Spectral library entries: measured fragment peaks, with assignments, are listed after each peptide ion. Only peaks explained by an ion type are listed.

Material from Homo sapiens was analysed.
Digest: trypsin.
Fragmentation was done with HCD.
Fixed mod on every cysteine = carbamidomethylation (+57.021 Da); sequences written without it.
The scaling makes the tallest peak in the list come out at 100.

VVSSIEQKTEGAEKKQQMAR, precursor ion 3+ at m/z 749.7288
171.149   100 [a2] / 173.091   10 [internal AE-CO] / 175.118   29 [y1] / 187.070   4 [internal EG] / 199.144   47 [b2] / 201.087   6 [internal AE] / 240.097   8 [internal EQ-H2O] / 243.133   5 [internal IE] /
246.155   7 [y2] / 258.107   11 [internal EQ] / 268.165   5 [b3-H2O] / 270.144   22 [internal SSI-H2O] / 288.152   4 [internal SSI] / 355.196   10 [b4-H2O] / 371.191   6 [internal IEQ] / 377.201   5 [y3] /
417.198   8 [internal SSIE] / 505.254   9 [y4] / 616.290   6 [y5-NH3] / 633.315   40 [y5] / 761.403   36 [y6] / 889.496   22 [y7] / 1018.547   17 [y8] / 1129.578   8 [y10-NH3] /
1146.600   31 [y10] / 1275.646   17 [y11] / 1276.640   19 [y11 M+1] / 1376.696   36 [y12] / 1504.771   8 [y13]
Assignment confidence: confident

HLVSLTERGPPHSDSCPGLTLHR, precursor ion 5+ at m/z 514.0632
102.056   8 [E immonium] / 110.072   100 [H immonium] / 133.043   10 [C(cam) immonium] / 175.119   40 [y1] / 223.156   32 [a2] / 251.150   40 [b2] / 295.152   7 [y2-NH3] / 312.178   21 [y2] /
425.262   23 [y3] / 497.278   20 [b9^2] / 509.594   19 [b14^3] / 526.311   49 [y4] / 538.609   12 [b15^3] / 591.950   7 [b16^3] / 696.415   7 [y6] / 793.462   13 [y7]
Assignment confidence: confident

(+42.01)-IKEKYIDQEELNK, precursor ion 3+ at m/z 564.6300
101.071   8 [Q immonium] / 102.055   14 [E immonium] / 129.102   54 [y1-H2O] / 130.086   15 [y1-NH3] / 136.076   100 [Y immonium] / 147.113   23 [y1] / 200.139   5 [internal LN-CO] / 201.124   14 [internal ID-CO] /
228.135   8 [internal LN] / 229.118   4 [internal ID] / 244.093   8 [internal DQ] / 244.130   10 [y2-NH3] / 261.157   18 [y2] / 374.240   10 [y3] / 385.244   4 [a3] / 502.180   4 [internal DQEE] /
503.280   10 [y4] / 541.337   41 [b4] / 632.328   14 [y5] / 676.405   14 [a5] / 704.398   50 [b5] / 743.361   14 [y6-NH3] / 760.383   8 [y6] / 817.471   10 [b6] /
875.410   22 [y7] / 932.502   9 [b7]
Assignment confidence: fairly confident

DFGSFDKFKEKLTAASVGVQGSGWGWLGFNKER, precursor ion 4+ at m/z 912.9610
101.071   14 [Q immonium] / 120.081   53 [F immonium] / 129.103   55 [internal VG-CO] / 157.097   6 [internal VG] / 159.092   100 [W immonium] / 173.093   8 [internal TA] / 175.119   23 [y1] / 200.140   10 [internal VQ-CO] /
216.113   7 [internal GW-CO] / 228.135   10 [internal VQ] / 235.108   84 [a2] / 244.108   10 [internal GW] / 244.130   11 [internal DK] / 263.103   29 [b2] / 304.161   9 [y2] / 320.125   18 [b3] /
375.699   7 [y6^2] / 389.145   11 [b4-H2O] / 407.157   16 [b4] / 546.301   16 [y4] / 553.791   13 [y9^2] / 675.339   7 [y11^2] / 693.372   15 [y5] / 712.865   7 [b12-H2O^2] /
733.366   11 [y6-NH3] / 747.362   7 [y13^2] / 750.389   97 [y6] / 802.392   7 [y14-H2O^2] / 802.888   10 [y14-NH3^2] / 811.393   7 [y14^2] / 863.474   55 [y7] / 886.947   9 [b16^2] /
889.438   16 [y16^2] / 944.413   10 [b8] / 956.477   7 [b18-NH3^2] / 964.992   10 [b18^2] / 965.496   15 [b18^2 M+1] / 982.493   7 [y18^2] / 1014.537   8 [b19^2] / 1049.554   25 [y8] /
1053.524   7 [y20^2] / 1106.577   60 [y9] / 1292.657   12 [y10] / 1349.680   13 [y11] / 1493.728   17 [y13] / 1621.794   10 [y14]
Assignment confidence: confident